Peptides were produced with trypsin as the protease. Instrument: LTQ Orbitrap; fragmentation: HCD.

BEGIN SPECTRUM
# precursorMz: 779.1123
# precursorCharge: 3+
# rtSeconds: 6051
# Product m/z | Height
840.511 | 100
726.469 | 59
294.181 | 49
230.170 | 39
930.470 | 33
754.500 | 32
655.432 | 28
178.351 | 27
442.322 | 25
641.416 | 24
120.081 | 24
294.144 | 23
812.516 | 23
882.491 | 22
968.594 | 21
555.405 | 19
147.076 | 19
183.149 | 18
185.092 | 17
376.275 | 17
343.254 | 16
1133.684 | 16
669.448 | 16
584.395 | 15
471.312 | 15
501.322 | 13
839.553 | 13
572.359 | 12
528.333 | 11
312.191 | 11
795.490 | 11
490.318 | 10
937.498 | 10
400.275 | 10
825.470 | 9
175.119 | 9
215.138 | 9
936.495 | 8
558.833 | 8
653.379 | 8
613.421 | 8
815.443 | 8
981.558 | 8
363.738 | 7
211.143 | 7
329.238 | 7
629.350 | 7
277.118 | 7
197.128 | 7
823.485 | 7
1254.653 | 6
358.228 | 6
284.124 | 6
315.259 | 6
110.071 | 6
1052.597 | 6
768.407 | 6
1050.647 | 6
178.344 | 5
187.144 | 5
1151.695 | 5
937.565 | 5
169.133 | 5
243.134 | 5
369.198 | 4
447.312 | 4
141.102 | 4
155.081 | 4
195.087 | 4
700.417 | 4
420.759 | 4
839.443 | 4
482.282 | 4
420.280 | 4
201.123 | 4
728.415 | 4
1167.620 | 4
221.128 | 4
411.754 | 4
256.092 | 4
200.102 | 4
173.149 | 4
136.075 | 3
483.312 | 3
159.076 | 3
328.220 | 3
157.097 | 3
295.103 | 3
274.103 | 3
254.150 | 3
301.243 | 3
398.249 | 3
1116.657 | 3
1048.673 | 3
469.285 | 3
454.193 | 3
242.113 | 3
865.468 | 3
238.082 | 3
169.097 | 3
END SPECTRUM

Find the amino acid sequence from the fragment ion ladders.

Precursor m/z = 779.1123, charge = 3+, neutral mass = 2334.315 Da.

y ions in order from the C-terminus, measured from water plus a proton (19.018):
y1 175.119: +156.101 = R
y3 369.198: +194.079 = a gap consistent with G + H
y4 482.282: +113.084 = L/I
y5 629.350: +147.068 = F
y6 728.415: +99.065 = V
y7 825.470: +97.055 = P
y8 882.491: +57.021 = G
y9 981.558: +99.067 = V
y10 1052.597: +71.039 = A
y11 1167.620: +115.023 = D
y12 1254.653: +87.033 = S
What is left from the last y ion to MH+: 1080.67 = a gap (residues unknown)

b series, read from the N-terminus, starting from a proton (1.007):
b1 358.228: +357.221 = Q with the terminal +229.16
b2 471.312: +113.084 = L/I
b3 584.395: +113.083 = L/I
b4 655.432: +71.037 = A
b5 726.469: +71.037 = A
b6 839.553: +113.084 = L/I
b7 968.594: +129.041 = E

Joining the ladders at b 968.594 and y 1254.653: 113.08 = L/I

Partial sequence: (tmt)-QLLAALELSDAVGPVFL(194.079 Da)R. I and L are not distinguished.

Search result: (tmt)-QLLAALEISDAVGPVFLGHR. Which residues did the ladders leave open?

GH accounts for the 194.079 gap (calc. 194.080).
Total: 2334.326 Da calculated, 2334.315 Da from the precursor.

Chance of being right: 99%
Peak annotations:
175.119,y1
369.198,y3
482.282,y4
629.350,y5
728.415,y6
825.470,y7
882.491,y8
981.558,y9
1052.597,y10
1167.620,y11
1254.653,y12
358.228,b1
471.312,b2
584.395,b3
655.432,b4
726.469,b5
839.553,b6
968.594,b7
865.468,y8-NH3
254.150,internal VGP
256.092,internal SDA-H2O
274.103,internal SDA
110.071,immonium H
120.081,immonium F
230.170,tag ion